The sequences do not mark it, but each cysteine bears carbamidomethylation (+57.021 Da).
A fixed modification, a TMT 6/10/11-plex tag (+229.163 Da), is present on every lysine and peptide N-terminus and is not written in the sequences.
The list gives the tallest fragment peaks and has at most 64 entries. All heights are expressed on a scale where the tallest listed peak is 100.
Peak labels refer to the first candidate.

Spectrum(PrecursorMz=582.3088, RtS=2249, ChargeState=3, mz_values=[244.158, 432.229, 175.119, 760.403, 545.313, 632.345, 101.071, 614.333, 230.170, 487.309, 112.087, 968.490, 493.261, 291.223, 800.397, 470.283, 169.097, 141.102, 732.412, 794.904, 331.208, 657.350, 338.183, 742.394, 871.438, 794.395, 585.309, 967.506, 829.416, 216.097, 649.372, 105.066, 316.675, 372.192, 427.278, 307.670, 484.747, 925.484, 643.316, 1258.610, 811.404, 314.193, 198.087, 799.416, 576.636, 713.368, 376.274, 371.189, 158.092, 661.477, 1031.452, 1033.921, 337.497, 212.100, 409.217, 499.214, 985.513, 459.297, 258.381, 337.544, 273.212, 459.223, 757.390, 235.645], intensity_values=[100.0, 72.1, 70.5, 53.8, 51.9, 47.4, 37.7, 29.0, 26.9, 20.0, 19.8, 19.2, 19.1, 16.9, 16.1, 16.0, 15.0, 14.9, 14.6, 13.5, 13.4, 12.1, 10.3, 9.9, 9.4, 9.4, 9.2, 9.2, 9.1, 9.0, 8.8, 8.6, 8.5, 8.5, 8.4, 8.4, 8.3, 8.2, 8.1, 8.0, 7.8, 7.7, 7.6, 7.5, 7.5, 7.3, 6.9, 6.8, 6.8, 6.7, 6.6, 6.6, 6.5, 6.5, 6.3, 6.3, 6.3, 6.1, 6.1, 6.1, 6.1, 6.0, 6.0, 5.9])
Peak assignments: 175.119 [y1], 487.309 [y4], 244.158 [y4++], 409.217 [y7++], 985.513 [y9], 493.261 [y9++], 657.350 [y12++], 432.229 [b2], 545.313 [b3], 632.345 [b4], 760.403 [b5], 1258.610 [b10], 158.092 [y1-NH3], 314.193 [y2-NH3], 470.283 [y4-NH3], 235.645 [y4-NH3++], 585.309 [y5-NH3], 713.368 [y6-NH3], 799.416 [y7-H2O], 800.397 [y7-NH3], 871.438 [y8-NH3], 967.506 [y9-H2O], 968.490 [y9-NH3], 484.747 [y9-NH3++], 614.333 [b4-H2O], 742.394 [b5-H2O], 732.412 [a5], 576.636 [precursor-NH3+++], 141.102 [PA-CO internal], 169.097 [PA internal], 198.087 [SQ-H2O internal], 216.097 [SQ internal], 499.214 [PASQD internal], 101.071 [Imm-Q], 112.087 [Imm-R-NH3], 230.170 [whole tag]
Matches:
1) SDISQPASQDGVRR (confidence 0.99)
Mods: only the fixed ones | Formula: C68[13C]4H122N23[15N]O26 | Monoisotopic mass: 1743.9067 Da | Share of listed intensity explained: 77% | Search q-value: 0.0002 | From protein: Formin-binding protein 4 (Fnbp4, Q6ZQ03) | Protein's organism: Mus musculus

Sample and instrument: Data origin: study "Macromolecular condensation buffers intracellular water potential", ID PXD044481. Sample origin: Mus musculus. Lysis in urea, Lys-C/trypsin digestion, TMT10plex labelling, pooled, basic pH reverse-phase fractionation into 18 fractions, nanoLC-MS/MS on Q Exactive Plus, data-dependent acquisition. Conditions of this sample: material: primary lung fibroblasts; tmt channels: control, hypoosmotic, hyperosmotic, low temperature, high temperature (duplicates) mixed in one run. The peptides result from digestion with trypsin. Ions fragmented via HCD.